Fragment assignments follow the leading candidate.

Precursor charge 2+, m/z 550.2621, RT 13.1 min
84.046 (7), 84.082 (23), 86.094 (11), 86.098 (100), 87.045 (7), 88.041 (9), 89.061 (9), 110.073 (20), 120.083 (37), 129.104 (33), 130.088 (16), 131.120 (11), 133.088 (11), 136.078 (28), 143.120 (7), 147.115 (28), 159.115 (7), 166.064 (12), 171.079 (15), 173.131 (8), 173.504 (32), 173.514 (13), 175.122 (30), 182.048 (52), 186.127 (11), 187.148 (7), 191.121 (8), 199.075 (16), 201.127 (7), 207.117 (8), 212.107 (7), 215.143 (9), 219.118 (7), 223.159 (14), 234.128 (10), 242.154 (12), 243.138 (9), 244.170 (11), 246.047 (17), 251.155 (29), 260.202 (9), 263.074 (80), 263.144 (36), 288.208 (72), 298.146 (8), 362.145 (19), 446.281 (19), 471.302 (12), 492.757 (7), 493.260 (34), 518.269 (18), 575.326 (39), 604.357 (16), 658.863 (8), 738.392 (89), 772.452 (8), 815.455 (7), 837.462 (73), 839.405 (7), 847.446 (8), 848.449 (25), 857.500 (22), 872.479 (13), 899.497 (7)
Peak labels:
175.122 → y(1) +R
288.208 → y(2) +L
446.281 → y(4) +SA
575.326 → y(5) +E
738.392 → y(6) +Y
837.462 → y(7) +V
492.757 → y(8)²⁺ +M(ox)
263.074 → b(2) +DM(ox)
362.145 → b(3) +V
199.075 → b(2)-CH4SO
298.146 → b(3)-CH4SO
88.041 → a(1)
518.269 → p-CH4SO²⁺
263.144 → internal-VY
84.046 → immonium E-H2O
86.098 → immonium L/I
136.078 → immonium Y
Sequence: DM(ox)VYESALR
Probability: 99%
PTMs: oxidation on M2 | Calculated monoisotopic mass: 1098.5016 Da | Precursor mass error: +7.3 ppm | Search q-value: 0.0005 | Neutral mass: 1098.510 Da | Residues the ladder does not order: S6-A7

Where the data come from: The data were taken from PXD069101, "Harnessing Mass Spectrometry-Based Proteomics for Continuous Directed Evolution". Sampled organism(s): Saccharomyces cerevisiae. Conditions of this sample: method: nano C18 LC, Orbitrap Fusion DDA, label-free. The digestion used trypsin. Acquired with HCD fragmentation.